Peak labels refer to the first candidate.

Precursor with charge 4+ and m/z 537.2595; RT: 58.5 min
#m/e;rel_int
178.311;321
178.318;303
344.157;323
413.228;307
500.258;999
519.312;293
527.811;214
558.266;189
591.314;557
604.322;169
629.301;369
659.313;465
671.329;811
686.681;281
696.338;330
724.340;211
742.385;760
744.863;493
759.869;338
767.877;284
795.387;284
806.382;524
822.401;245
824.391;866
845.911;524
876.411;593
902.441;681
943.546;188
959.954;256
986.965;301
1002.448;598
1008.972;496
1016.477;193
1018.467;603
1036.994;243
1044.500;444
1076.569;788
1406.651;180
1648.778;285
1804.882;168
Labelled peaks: 822.401 -> y7, 767.877 -> y12^2, 558.266 -> z5, 659.313 -> z6 +T, 806.382 -> z7 +F, 759.869 -> z12^2, 824.391 -> z13^2 +E, 902.441 -> z14^2 +R, 959.954 -> z15^2 +D, 344.157 -> c3 +NPD, 500.258 -> c4 +R, 629.301 -> c5 +E, 742.385 -> c6 +L, 591.314 -> c9^2 +RPW, 671.329 -> c10^2 +C[Carbamidomethyl], 744.863 -> c11^2 +F, 795.387 -> c12^2 +T, 845.911 -> c13^2 +T, 1008.972 -> c16^2 +DPN, 1406.651 -> z11+1, 1648.778 -> z13+1, 1804.882 -> z14+1
Sequence: NPDRELRPWC[Carbamidomethyl]FTTDPNK
Assignment confidence: high, 99%
Modifications: carbamidomethylation on C10 | Molecular formula: C93H140N28O29S | Intensity explained: 61% | Protein match: Plasminogen (PLG, P00747) | Protein's organism: Homo sapiens | Order taken from the database: N1-P2, R7-W9, D14-N16

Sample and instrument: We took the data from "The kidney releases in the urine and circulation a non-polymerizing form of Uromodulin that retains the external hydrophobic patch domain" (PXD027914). Sample from Homo sapiens. Experimental condition: method: Orbitrap Fusion Lumos, trypsin digest, EThcD. Digestion: trypsin. The fragments were produced by EThcD.